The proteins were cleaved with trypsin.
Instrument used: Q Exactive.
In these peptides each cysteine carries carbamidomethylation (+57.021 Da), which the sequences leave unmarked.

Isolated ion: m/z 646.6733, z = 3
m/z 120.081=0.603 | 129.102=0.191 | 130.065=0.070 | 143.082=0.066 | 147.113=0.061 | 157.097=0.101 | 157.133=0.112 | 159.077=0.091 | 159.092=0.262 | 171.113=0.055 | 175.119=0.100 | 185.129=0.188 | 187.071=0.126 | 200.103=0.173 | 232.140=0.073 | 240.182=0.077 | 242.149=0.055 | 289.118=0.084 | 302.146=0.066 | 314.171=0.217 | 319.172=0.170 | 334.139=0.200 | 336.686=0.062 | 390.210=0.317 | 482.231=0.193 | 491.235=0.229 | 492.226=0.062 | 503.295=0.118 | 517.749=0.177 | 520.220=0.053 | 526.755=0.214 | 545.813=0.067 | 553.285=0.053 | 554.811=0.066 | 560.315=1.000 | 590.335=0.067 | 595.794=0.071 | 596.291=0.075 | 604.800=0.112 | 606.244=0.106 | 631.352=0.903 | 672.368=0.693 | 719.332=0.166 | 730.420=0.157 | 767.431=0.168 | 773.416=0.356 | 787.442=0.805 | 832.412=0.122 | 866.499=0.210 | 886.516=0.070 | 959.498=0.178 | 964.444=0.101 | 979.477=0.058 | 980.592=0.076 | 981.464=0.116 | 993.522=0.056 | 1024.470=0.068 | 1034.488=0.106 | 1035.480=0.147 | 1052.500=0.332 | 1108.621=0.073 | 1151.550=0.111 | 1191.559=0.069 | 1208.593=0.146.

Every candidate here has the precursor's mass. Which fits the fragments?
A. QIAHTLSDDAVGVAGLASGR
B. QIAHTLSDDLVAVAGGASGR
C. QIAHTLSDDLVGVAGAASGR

A (QIAHTLSDDAVGVAGLASGR). Matched b and y ions stand at 17 for A, 7 for B and 7 for C.

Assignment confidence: 99%
Assigned peaks:
129.102 int VG-CO
157.097 int VG
157.133 int IA-CO
159.077 int AS
171.113 int AV
175.119 y1
185.129 int IA
187.071 int DA
232.140 y2
242.149 b2
302.146 y3-NH3
319.172 y3
390.210 y4
482.231 b9-H2O++
491.235 b9++
503.295 y5
517.749 b10-H2O++
526.755 b10++
560.315 y6
595.794 b12-H2O++
596.291 b12-NH3++
604.800 b12++
631.352 y7
730.420 y8
787.442 y9
886.516 y10
964.444 b9-NH3
981.464 b9
1034.488 b10-H2O
1035.480 b10-NH3
1052.500 b10
1191.559 b12-NH3
1208.593 b12